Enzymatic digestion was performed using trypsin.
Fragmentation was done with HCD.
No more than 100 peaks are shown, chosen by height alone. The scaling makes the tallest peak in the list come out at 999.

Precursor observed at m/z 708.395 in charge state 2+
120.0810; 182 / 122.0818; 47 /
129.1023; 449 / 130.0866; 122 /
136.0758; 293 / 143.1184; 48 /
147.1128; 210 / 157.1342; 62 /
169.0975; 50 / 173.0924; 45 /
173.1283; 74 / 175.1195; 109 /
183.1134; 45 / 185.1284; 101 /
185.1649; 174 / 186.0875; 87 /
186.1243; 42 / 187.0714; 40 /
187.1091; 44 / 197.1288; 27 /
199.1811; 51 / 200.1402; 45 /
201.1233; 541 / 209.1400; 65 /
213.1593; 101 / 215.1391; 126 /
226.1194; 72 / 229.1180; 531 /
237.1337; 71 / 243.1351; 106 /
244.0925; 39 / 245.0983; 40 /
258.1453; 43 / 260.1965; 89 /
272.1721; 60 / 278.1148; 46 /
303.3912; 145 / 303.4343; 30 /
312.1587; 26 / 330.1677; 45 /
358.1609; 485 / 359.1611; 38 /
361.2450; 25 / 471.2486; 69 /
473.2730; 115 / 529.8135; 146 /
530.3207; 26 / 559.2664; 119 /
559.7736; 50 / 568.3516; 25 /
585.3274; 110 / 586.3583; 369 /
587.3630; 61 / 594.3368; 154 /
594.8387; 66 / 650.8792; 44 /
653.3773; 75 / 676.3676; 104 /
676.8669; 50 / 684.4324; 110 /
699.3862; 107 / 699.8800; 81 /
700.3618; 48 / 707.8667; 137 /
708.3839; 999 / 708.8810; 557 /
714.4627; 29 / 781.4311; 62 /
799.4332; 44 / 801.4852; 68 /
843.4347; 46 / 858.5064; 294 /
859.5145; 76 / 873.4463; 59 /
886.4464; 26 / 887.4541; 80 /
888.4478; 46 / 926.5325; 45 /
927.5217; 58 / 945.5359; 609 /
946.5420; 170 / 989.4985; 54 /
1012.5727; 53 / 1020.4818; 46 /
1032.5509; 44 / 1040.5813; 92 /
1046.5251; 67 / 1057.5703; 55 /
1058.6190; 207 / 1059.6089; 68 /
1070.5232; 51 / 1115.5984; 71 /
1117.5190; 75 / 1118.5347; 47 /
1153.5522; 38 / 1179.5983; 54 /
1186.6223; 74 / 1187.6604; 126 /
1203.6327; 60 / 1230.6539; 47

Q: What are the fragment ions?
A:
* 147.1128 = y1
* 260.1965 = y2
* 361.2450 = y3
* 586.3583 = y6
* 801.4852 = y8
* 858.5064 = y9
* 945.5359 = y10
* 473.2730 = y10++
* 1058.6190 = y11
* 529.8135 = y11++
* 1187.6604 = y12
* 594.3368 = y12++
* 650.8792 = y13++
* 229.1180 = b2
* 358.1609 = b3
* 471.2486 = b4
* 129.1023 = y1-H2O
* 130.0866 = y1-NH3
* 568.3516 = y6-H2O
* 927.5217 = y10-H2O
* 585.3274 = y12-H2O++
* 201.1233 = a2
* 330.1677 = a3
* 699.3862 = precursor-H2O++
* 173.0924 = internal AT
* 197.1288 = internal TL-H2O
* 215.1391 = internal TL
* 226.1194 = internal PGA
* 243.1351 = internal LE
* 258.1453 = internal LSG
* 359.1611 = b3 M+1
* 587.3630 = y6 M+1
* 594.8387 = y12++ M+1
* 859.5145 = y9 M+1
* 946.5420 = y10 M+1

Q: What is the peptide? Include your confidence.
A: DLELSGSKPGATLK, 99%

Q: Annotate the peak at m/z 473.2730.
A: m/z 473.2730, ion y10++, the last 10 residues (SGSKPGATLK), charge 2+.

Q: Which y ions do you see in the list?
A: y1, y2, y3, y6, y8, y9, y10, y11, y12 and y13.